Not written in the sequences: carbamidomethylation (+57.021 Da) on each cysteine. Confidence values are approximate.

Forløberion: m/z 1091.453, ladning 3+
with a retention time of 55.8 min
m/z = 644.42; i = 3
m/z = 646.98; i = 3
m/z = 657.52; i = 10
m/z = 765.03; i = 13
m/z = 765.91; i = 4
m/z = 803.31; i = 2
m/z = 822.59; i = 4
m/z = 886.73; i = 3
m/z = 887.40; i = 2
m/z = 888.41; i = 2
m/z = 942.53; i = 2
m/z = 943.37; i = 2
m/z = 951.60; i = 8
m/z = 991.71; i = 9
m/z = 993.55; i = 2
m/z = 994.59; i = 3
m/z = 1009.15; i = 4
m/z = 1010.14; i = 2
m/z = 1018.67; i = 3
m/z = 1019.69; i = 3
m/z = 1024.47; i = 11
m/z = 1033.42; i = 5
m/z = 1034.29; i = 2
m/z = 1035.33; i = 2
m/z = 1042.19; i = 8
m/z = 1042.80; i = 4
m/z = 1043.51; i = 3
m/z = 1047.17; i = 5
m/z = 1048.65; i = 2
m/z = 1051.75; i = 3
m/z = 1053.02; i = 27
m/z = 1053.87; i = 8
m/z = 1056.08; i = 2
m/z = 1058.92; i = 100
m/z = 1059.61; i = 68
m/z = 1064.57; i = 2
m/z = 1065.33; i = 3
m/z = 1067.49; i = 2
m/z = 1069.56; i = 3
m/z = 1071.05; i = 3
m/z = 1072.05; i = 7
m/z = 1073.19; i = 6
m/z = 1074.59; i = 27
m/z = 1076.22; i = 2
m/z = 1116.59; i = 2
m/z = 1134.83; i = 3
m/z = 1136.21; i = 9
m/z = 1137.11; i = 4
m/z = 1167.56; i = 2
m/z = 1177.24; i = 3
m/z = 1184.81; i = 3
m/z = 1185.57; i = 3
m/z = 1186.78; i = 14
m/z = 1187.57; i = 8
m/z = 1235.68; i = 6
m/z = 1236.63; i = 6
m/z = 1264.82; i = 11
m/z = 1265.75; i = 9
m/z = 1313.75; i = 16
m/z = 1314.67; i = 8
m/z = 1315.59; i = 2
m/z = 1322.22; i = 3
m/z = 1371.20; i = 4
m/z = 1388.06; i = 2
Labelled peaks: 644.42 is y5; 657.52 is y11++; 765.03 is y13++; 803.31 is b8; 822.59 is y14++; 888.41 is y7; 991.71 is y27-H3PO4+++; 1009.15 is y17++; 1024.47 is y27+++; 1058.92 is parent-H3PO4+++; 1136.21 is y20-H3PO4++; 1186.78 is y21-H3PO4++; 1235.68 is y21++; 1264.82 is y23-H3PO4++; 1313.75 is y11 or y23++; 1322.22 is y24-H3PO4++
Leading candidate: SDAEEDGVTGS[Phospho]QDEEDSKPKAEEDEILNR (80%); alternatively SDAEEDGVT[Phospho]GSQDEEDSKPKAEEDEILNR (15%)
Source protein: Calnexin (Canx, P35564)

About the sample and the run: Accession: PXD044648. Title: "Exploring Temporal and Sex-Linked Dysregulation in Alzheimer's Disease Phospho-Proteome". Species: Mus musculus. Experimental condition: material: hippocampus; time: 9 months of age; extract: TiO2-enriched phosphopeptides. Proteins were subjected to digestion with trypsin. Fragmentation by CID; spectra measured on LTQ Orbitrap Elite. Fragment tolerance: 0.5 m/z.